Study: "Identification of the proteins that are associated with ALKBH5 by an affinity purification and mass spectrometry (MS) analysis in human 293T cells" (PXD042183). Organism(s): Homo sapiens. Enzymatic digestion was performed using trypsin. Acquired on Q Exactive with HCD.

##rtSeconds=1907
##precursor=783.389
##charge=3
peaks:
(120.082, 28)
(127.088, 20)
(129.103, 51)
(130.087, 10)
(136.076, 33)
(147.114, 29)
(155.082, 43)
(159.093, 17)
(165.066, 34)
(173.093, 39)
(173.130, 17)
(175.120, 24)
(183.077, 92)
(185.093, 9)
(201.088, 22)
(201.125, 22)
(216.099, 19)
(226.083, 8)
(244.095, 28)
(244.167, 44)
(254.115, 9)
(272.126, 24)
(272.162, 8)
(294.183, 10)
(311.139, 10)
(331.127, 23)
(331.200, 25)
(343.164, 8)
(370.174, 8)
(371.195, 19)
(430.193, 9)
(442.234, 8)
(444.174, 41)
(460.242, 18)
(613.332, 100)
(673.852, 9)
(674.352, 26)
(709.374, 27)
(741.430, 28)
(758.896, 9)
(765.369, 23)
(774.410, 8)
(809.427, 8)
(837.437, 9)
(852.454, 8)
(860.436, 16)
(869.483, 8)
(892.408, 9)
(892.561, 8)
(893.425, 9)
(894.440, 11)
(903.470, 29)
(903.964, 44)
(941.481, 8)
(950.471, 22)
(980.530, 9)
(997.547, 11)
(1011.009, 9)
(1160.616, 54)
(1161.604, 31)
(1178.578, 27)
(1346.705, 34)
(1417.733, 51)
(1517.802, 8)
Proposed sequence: (ac)-ASQDVSTTVAWYQQKPGQSPK
Assignment confidence: 90%
PTMs: acetylation on the N-terminus
Formula: C103H158N28O35
Matched intensity: 70%
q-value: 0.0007
Precursor neutral mass: 2347.145 Da
Residues the ladder does not order: A1-S2, Q3-D4, S6-T7, P16-Q18
Interpreted peaks: 127.088: PG-28 internal | 129.103: y1-18 | 130.087: y1-17 | 136.076: immonium Y | 147.114: y1 | 155.082: PG internal | 159.093: immonium W | 173.093: a2 | 173.130: TV-28 internal | 183.077: b2-18 | 185.093: SP internal | 201.088: b2 | 201.125: TV internal | 216.099: SQ internal | 244.095: QD internal | 244.167: y2 | 272.162: TVA internal | 311.139: b3-18 | 331.127: SQD internal | 331.200: y3 | 343.164: QDV internal | 370.174: PGQS internal | 430.193: SQDV internal | 442.234: y4-17 | 444.174: b4 | 613.332: y6 | 673.852: y11^2 | 709.374: y12^2 | 741.430: y7 | 758.896: y13^2 | 809.427: y14^2 | 852.454: y8-17 | 869.483: y8 | 903.470: y16^2 | 980.530: y9-17 | 997.547: y9 | 1160.616: y10 | 1346.705: y11 | 1417.733: y12